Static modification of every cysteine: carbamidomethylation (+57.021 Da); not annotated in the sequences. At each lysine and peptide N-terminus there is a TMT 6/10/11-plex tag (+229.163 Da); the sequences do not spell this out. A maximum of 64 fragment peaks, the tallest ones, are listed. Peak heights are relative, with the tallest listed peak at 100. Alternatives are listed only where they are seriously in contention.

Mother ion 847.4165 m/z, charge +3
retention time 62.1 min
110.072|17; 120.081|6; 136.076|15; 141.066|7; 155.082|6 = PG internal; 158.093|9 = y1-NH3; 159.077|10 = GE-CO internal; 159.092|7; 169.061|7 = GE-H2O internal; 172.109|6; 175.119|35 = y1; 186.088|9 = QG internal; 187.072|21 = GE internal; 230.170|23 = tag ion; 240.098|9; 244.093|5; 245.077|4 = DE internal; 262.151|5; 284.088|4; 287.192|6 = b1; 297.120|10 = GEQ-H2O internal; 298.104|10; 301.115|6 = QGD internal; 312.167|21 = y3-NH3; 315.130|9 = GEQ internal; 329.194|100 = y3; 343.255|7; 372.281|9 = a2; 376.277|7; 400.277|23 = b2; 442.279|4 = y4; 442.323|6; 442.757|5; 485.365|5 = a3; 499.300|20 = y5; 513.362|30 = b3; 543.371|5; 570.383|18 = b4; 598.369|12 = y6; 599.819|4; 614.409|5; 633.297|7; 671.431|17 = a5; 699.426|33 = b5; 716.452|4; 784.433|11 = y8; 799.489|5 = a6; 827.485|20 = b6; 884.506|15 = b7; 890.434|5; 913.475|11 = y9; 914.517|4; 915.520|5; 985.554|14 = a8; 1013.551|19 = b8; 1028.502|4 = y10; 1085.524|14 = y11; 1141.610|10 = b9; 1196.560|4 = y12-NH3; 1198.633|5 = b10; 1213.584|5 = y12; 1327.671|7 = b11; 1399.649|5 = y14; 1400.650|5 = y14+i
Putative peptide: GLIGEQGEQGEQGDEGEVGIPGR (99%)
Chemical formula: C102[13C]4H171N30[15N]O41
Monoisotopic mass: 2539.2353 Da
Precursor mass error: -3.0 ppm
Share of listed intensity explained: 80%
Cleavages seen: 20 of 22
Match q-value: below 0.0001
Protein: Viking, isoform A (vkg, Q9VMV5)
Residues: 1154-1176
Organism: Drosophila melanogaster
Precursor neutral mass: 2539.228 Da

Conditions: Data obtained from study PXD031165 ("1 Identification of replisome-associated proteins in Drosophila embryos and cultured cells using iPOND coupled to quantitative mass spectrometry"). Derived from Drosophila melanogaster. The proteins were cleaved with trypsin. Fragment ions were generated by HCD.